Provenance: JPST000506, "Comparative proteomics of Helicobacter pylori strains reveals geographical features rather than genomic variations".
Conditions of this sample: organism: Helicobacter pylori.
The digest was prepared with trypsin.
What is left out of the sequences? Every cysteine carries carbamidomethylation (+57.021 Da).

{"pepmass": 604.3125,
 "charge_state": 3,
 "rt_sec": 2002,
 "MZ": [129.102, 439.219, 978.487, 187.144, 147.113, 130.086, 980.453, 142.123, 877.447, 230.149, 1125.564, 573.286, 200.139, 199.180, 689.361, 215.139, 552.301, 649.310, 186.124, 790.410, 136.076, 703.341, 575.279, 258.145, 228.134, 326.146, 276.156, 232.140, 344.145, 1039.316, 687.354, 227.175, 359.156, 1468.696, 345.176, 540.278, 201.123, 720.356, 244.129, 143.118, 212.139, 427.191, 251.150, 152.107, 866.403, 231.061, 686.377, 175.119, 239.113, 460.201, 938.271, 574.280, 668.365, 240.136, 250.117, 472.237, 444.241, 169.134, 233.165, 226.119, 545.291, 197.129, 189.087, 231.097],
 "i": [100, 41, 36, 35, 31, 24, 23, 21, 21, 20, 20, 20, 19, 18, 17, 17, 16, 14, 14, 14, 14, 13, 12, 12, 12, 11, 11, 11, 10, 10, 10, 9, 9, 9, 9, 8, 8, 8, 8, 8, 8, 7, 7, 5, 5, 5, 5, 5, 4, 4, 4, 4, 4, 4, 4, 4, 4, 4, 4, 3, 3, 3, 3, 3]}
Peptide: ITKDDIFTSTHIYEK (99%)
Chemical formula: C82H127N19O27
Calculated mass: 1809.9149 Da
Share of listed intensity explained: 68%
Bond coverage: 12 of 14
Source protein: Bifunctional DNA-directed RNA polymerase subunit beta-beta' (rpoBC, O25806)
Residues: 832-846
Organism: Helicobacter pylori
Measured neutral mass: 1809.916 Da
Order taken from the database: I1-T2
Peak annotations: 129.102 = y1-H2O, 130.086 = y1-NH3, 136.076 = immonium Y, 147.113 = y1, 187.144 = a2, 189.087 = TS internal, 197.129 = b2-H2O, 212.139 = TK-H2O internal, 215.139 = b2, 230.149 = TK internal, 231.061 = DD internal, 239.113 = TH internal, 244.129 = KD internal, 251.150 = HI internal, 258.145 = y2-H2O, 276.156 = y2, 326.146 = STH internal, 344.145 = DDI internal, 345.176 = TKD internal, 359.156 = KDD internal, 427.191 = TSTH internal, 439.219 = y3, 460.201 = TKDD internal, 472.237 = KDDI internal, 545.291 = a5, 552.301 = y4, 573.286 = b5, 668.365 = b6-H2O, 686.377 = b6, 689.361 = y5, 790.410 = y6, 877.447 = y7, 978.487 = y8, 1125.564 = y9, 1468.696 = y12